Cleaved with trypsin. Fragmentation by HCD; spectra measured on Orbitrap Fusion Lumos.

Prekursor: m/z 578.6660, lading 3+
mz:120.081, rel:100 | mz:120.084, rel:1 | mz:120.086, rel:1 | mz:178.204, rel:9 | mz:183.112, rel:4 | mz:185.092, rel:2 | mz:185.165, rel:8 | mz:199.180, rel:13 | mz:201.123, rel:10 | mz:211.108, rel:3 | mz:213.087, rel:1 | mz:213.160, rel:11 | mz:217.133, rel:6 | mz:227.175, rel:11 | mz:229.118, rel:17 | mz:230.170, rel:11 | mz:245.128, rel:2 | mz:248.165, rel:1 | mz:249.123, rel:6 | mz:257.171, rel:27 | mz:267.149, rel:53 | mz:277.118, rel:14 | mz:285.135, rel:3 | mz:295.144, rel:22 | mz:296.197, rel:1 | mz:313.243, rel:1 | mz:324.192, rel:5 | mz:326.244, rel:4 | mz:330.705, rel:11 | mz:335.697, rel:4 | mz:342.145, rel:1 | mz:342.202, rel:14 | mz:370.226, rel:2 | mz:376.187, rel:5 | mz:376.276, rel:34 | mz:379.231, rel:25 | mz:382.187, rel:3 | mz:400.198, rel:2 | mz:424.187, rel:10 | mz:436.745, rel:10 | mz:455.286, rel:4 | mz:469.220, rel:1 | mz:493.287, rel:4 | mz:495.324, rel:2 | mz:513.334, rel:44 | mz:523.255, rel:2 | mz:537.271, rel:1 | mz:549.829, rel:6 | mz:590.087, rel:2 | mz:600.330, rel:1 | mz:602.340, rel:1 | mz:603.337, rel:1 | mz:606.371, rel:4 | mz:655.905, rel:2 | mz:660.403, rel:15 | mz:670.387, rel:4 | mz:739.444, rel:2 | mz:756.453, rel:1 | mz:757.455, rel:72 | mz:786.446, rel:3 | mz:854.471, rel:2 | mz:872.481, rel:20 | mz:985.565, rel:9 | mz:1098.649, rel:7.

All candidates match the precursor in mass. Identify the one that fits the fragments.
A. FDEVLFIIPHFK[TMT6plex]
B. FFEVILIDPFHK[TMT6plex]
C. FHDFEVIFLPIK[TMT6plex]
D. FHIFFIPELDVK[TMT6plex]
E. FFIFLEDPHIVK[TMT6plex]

B fits best. Matches (b and y ions) = 5 for A, 18 for B, 2 for C, 2 for D and 2 for E.

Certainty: confident
Assignments:
120.081 immonium F
757.455 y4
267.149 a2
513.334 y2
376.276 y1
257.171 y2^2+
379.231 y4^2+
295.144 b2
872.481 y5
229.118 EV internal
660.403 y3
342.202 EVI internal
277.118 FE internal
199.180 IL-CO internal
230.170 intact tag
213.160 VI internal
330.705 y3^2+
227.175 IL internal
201.123 EV-CO internal
424.187 b3
436.745 y5^2+
985.565 y6
185.165 VI-CO internal
1098.649 y7
549.829 y7^2+
249.123 FE-CO internal
217.133 PF-CO internal
376.187 FEV internal
324.192 EVI-H2O internal
455.286 EVIL internal
493.287 y6^2+
606.371 y8^2+
326.244 VIL internal
382.187 PFH internal
211.108 EV-H2O internal
285.135 FH internal
245.128 PF internal
185.092 DP-CO internal
854.471 y5-H2O
495.324 y2-H2O
523.255 b4
739.444 y4-H2O
655.905 y9^2+
213.087 DP internal